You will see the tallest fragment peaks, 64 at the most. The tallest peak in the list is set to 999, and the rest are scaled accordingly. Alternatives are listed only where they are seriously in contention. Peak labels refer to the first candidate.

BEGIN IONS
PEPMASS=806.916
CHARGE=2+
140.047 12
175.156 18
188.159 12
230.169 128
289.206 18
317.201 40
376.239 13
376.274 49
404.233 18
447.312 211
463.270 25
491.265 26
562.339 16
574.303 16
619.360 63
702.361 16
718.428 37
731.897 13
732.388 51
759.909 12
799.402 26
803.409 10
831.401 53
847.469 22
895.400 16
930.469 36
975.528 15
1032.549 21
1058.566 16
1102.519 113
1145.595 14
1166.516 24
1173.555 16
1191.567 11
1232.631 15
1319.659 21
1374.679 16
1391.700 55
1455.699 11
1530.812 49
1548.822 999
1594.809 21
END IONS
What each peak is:
230.17 whole tag
289.21 a(1)
317.20 b(1)
376.24 a(2)
376.27 y(1)
404.23 b(2)
447.31 y(2)
463.27 a(3)
491.27 b(3)
562.34 y(3)
574.30 b(4)-CH4SO
619.36 y(4)
702.36 b(5)-CH4SO
718.43 y(5)
831.40 b(6)-CH4SO
847.47 y(6)
895.40 b(6)
930.47 b(7)-CH4SO
975.53 y(7)
1058.57 y(8)-CH4SO
1102.52 b(9)-CH4SO
1145.60 y(9)-CH4SO
1166.52 b(9)
1173.56 b(10)-CH4SO
1232.63 y(10)-CH4SO
Ranking:
  (+229.16)-SSSM(+15.99)QEVGDAK(+229.16) - confident, 99%
Modifications: a TMT 6/10/11-plex tag on the N-terminus, oxidation on M4 and a TMT 6/10/11-plex tag on K11
Share of listed intensity explained: 43%
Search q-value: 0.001
Protein: Uncharacterized protein (NEMVEDRAFT_v1g241481, A7RY46)
Residues: 142-152
Neutral mass: 1611.817 Da
Specificity: one end was not made by the enzyme
Order not fixed by the main ion series: none

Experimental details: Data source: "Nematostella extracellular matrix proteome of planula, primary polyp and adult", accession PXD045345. The sample originates from Nematostella vectensis. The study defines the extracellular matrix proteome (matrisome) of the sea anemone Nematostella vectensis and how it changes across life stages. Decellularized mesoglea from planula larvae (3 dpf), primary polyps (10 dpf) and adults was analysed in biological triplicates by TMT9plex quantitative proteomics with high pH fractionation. Conditions of this sample: material: decellularized mesoglea (extracellular matrix). The proteins were cleaved with trypsin. The instrument in this experiment was Q Exactive.